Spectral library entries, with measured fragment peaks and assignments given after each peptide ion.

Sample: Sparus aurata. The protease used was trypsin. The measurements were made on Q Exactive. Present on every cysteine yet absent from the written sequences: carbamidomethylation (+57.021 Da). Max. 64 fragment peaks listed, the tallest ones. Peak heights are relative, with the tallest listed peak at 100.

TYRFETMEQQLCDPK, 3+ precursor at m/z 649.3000
- m_z = 136.076 | relInt = 43 | ion = Y immonium
- m_z = 147.113 | relInt = 36 | ion = y1
- m_z = 157.097 | relInt = 9
- m_z = 169.133 | relInt = 9
- m_z = 173.128 | relInt = 18
- m_z = 175.108 | relInt = 14
- m_z = 175.119 | relInt = 21
- m_z = 183.112 | relInt = 16
- m_z = 183.149 | relInt = 10
- m_z = 185.092 | relInt = 11
- m_z = 197.128 | relInt = 10
- m_z = 199.180 | relInt = 14
- m_z = 200.139 | relInt = 37
- m_z = 201.123 | relInt = 25
- m_z = 203.102 | relInt = 17
- m_z = 215.139 | relInt = 16
- m_z = 226.154 | relInt = 14 | ion = y2-H2O
- m_z = 227.175 | relInt = 11
- m_z = 228.134 | relInt = 29
- m_z = 229.118 | relInt = 10
- m_z = 237.123 | relInt = 13 | ion = a2
- m_z = 240.098 | relInt = 14
- m_z = 240.134 | relInt = 8
- m_z = 242.150 | relInt = 10
- m_z = 243.134 | relInt = 9
- m_z = 244.165 | relInt = 100 | ion = y2
- m_z = 248.160 | relInt = 10
- m_z = 258.144 | relInt = 8
- m_z = 277.154 | relInt = 9
- m_z = 327.202 | relInt = 15
- m_z = 343.226 | relInt = 12
- m_z = 345.213 | relInt = 50
- m_z = 348.155 | relInt = 9
- m_z = 460.239 | relInt = 9
- m_z = 472.277 | relInt = 10
- m_z = 499.256 | relInt = 14
- m_z = 519.223 | relInt = 17 | ion = y4
- m_z = 536.256 | relInt = 8
- m_z = 569.339 | relInt = 19
- m_z = 591.279 | relInt = 15
- m_z = 632.306 | relInt = 25 | ion = y5
- m_z = 697.328 | relInt = 16 | ion = b5
- m_z = 697.397 | relInt = 20
- m_z = 704.366 | relInt = 10
- m_z = 754.416 | relInt = 10
- m_z = 760.364 | relInt = 13 | ion = y6
- m_z = 780.368 | relInt = 12 | ion = b6-H2O
- m_z = 791.397 | relInt = 13
- m_z = 794.380 | relInt = 8
- m_z = 798.376 | relInt = 30 | ion = b6
- m_z = 848.416 | relInt = 49
- m_z = 858.374 | relInt = 9
- m_z = 868.463 | relInt = 16
- m_z = 888.418 | relInt = 8 | ion = y7
- m_z = 901.417 | relInt = 11 | ion = a7
- m_z = 929.414 | relInt = 25 | ion = b7
- m_z = 947.485 | relInt = 16
- m_z = 969.512 | relInt = 8
- m_z = 997.504 | relInt = 21
- m_z = 1006.504 | relInt = 8
- m_z = 1058.455 | relInt = 19 | ion = b8
- m_z = 1067.531 | relInt = 15
- m_z = 1070.503 | relInt = 14
- m_z = 1111.500 | relInt = 8
Estimated probability: 99%

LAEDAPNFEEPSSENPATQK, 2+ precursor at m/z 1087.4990
- m_z = 157.132 | relInt = 9 | ion = a2
- m_z = 167.081 | relInt = 7
- m_z = 185.128 | relInt = 18 | ion = b2
- m_z = 196.451 | relInt = 7
- m_z = 201.086 | relInt = 8 | ion = int. AE
- m_z = 212.102 | relInt = 21 | ion = int. PN
- m_z = 245.076 | relInt = 9 | ion = int. ED
- m_z = 258.143 | relInt = 5 | ion = y2-NH3
- m_z = 275.170 | relInt = 6 | ion = y2
- m_z = 282.893 | relInt = 7
- m_z = 283.139 | relInt = 6 | ion = int. APN
- m_z = 300.154 | relInt = 7
- m_z = 316.112 | relInt = 16 | ion = int. AED
- m_z = 359.171 | relInt = 15 | ion = int. PNF
- m_z = 371.191 | relInt = 9
- m_z = 376.217 | relInt = 12 | ion = y3
- m_z = 383.191 | relInt = 4
- m_z = 387.149 | relInt = 13 | ion = int. AEDA
- m_z = 411.186 | relInt = 9 | ion = b4-H2O
- m_z = 429.197 | relInt = 13 | ion = b4
- m_z = 442.029 | relInt = 7
- m_z = 455.214 | relInt = 5
- m_z = 471.185 | relInt = 4
- m_z = 472.239 | relInt = 13 | ion = a5
- m_z = 488.211 | relInt = 16 | ion = int. PNFE
- m_z = 500.234 | relInt = 14 | ion = b5
- m_z = 526.296 | relInt = 5 | ion = y5-H2O
- m_z = 544.307 | relInt = 45 | ion = y5
- m_z = 589.259 | relInt = 5
- m_z = 600.226 | relInt = 4
- m_z = 617.253 | relInt = 29 | ion = int. PNFEE
- m_z = 658.349 | relInt = 18 | ion = y6
- m_z = 683.299 | relInt = 5
- m_z = 688.291 | relInt = 6
- m_z = 785.788 | relInt = 4
- m_z = 785.851 | relInt = 5
- m_z = 787.392 | relInt = 4 | ion = y7
- m_z = 829.374 | relInt = 10 | ion = y15-NH3++
- m_z = 837.879 | relInt = 22 | ion = y15++
- m_z = 858.398 | relInt = 9 | ion = b8
- m_z = 869.447 | relInt = 12
- m_z = 873.401 | relInt = 6 | ion = y16++
- m_z = 874.423 | relInt = 7 | ion = y8
- m_z = 898.918 | relInt = 7
- m_z = 912.401 | relInt = 4
- m_z = 961.453 | relInt = 7 | ion = y9
- m_z = 1041.488 | relInt = 9 | ion = y10-NH3
- m_z = 1058.507 | relInt = 100 | ion = y10
- m_z = 1116.481 | relInt = 10 | ion = b10
- m_z = 1169.535 | relInt = 8 | ion = y11-H2O
- m_z = 1170.545 | relInt = 10 | ion = y11-H2O 13C
- m_z = 1187.546 | relInt = 31 | ion = y11
- m_z = 1298.581 | relInt = 9 | ion = y12-H2O
- m_z = 1316.593 | relInt = 23 | ion = y12
- m_z = 1426.708 | relInt = 4
- m_z = 1462.632 | relInt = 5
- m_z = 1463.661 | relInt = 13 | ion = y13
- m_z = 1577.702 | relInt = 11 | ion = y14
- m_z = 1657.729 | relInt = 8 | ion = y15-NH3
- m_z = 1674.754 | relInt = 55 | ion = y15
- m_z = 1746.770 | relInt = 6
- m_z = 1768.037 | relInt = 6
- m_z = 1860.827 | relInt = 6 | ion = y17
- m_z = 2180.916 | relInt = 5
Estimated probability: 99%